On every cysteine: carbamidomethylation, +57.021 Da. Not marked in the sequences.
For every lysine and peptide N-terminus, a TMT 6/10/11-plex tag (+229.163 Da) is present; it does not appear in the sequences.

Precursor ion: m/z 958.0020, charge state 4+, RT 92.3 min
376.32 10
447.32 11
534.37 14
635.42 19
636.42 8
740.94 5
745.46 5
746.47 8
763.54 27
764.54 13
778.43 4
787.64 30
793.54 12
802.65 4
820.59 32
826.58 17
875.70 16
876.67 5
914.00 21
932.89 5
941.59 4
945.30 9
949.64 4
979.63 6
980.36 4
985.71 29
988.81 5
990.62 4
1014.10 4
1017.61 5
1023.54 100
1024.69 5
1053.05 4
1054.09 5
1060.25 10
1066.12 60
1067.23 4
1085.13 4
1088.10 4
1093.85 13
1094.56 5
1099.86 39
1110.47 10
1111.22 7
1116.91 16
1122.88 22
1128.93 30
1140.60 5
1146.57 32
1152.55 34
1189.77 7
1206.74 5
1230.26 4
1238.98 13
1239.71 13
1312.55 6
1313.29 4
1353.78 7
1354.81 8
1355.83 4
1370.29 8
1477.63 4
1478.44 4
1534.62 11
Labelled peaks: 376.32 y1 +K; 447.32 y2 +A; 534.37 y3 +S; 635.42 y4 +T; 763.54 y5 +Q; 990.62 y7 +NI; 1206.74 y9 +DT; 1353.78 y10 +F; 1094.56 b6; 802.65 b9++ +CWY; 988.81 b13++; 1110.47 b15++ +QD; 1238.98 b18++ +GTV; 745.46 y5-H2O; 746.47 y5-NH3; 1054.09 y18-H2O++; 793.54 b17+++ or b9-H2O++; 636.42 y4 isotope; 764.54 y5 isotope
Peptide call: KGDVVHCWYTGTLQDGTVFDTNIQTSAK [0.99]
Modified residues: only the fixed ones | Chemical formula: C161[13C]12H269N40[15N]3O52S | Calculated monoisotopic mass: 3827.9761 Da | Precursor mass error: +0.7 ppm | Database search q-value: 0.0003 | Organism: Homo sapiens | Order taken from the database: K1-H6, C7-Y9, T10-L13, Q14-D15, G16-V18, D20-T21, N22-I23

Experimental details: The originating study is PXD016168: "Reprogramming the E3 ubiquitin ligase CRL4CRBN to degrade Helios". Sample species: Homo sapiens. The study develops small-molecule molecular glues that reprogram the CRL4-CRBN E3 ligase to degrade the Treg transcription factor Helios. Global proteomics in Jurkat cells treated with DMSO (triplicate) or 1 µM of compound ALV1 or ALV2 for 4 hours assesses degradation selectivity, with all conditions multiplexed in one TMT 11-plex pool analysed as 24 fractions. Sample details: run type: fraction series; strain: Jurkat; material: cells; health: T-cell acute lymphoblastic leukemia cell line; time: 4 hours; tmt channels: vehicle (DMSO) x3, ALV1 1 µM, ALV2 1 µM; fraction: 23. Enzymatic digestion was performed using trypsin. Instrument used: Orbitrap Fusion Lumos. Fragmentation used: CID. Fragments were measured at unit resolution, so match them within 0.5 m/z.